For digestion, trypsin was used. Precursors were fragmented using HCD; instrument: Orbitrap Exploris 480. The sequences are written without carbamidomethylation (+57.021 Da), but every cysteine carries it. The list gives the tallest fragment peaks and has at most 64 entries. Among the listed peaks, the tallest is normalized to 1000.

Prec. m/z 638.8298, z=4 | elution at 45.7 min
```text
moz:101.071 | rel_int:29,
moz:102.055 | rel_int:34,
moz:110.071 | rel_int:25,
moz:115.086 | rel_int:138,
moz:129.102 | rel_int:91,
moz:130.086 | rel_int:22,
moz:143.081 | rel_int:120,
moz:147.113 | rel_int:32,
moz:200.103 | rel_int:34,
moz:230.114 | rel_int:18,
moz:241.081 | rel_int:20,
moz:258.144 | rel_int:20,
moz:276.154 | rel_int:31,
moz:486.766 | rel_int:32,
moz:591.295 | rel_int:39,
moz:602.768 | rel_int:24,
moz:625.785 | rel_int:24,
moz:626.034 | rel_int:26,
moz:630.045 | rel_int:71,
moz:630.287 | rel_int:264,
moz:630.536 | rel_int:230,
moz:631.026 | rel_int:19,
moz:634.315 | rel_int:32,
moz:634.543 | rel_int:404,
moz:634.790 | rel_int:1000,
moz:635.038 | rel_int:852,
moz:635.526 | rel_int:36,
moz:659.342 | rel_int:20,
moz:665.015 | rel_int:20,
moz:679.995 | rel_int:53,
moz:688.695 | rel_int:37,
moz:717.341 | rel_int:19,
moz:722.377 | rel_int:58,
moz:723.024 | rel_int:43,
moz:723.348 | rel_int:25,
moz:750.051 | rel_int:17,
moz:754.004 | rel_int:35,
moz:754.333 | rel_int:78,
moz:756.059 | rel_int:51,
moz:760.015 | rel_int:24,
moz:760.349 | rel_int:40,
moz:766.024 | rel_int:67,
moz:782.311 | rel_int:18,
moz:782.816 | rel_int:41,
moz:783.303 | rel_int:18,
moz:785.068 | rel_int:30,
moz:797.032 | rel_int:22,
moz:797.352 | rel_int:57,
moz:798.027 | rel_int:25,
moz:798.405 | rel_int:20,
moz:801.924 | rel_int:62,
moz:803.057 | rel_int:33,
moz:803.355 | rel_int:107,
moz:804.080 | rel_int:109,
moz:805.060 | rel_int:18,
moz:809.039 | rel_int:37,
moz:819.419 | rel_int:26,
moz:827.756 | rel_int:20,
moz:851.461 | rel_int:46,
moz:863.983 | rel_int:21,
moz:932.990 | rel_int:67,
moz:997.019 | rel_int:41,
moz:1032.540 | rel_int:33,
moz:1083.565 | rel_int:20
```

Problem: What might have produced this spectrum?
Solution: {"AAGSTTAQYVGEKAAQAKDATVQTGK": "99%"}

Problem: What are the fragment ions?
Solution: [(101.071, "Q immonium"), (102.055, "E immonium"), (115.086, "a2+"), (129.102, "y1-H2O+"), (130.086, "y1-NH3+"), (143.081, "b2+"), (147.113, "y1+"), (200.103, "b3+"), (258.144, "y5-NH3++"), (665.015, "y19+++"), (688.695, "y20+++"), (722.377, "y21+++"), (750.051, "b23+++"), (756.059, "y22+++"), (785.068, "y23+++"), (801.924, "y16++"), (804.080, "y24+++"), (819.419, "y8+"), (827.756, "y25+++"), (851.461, "y17++"), (932.990, "y18++"), (997.019, "y19++"), (1032.540, "y20++")]

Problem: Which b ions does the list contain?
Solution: b2, b3 and b23.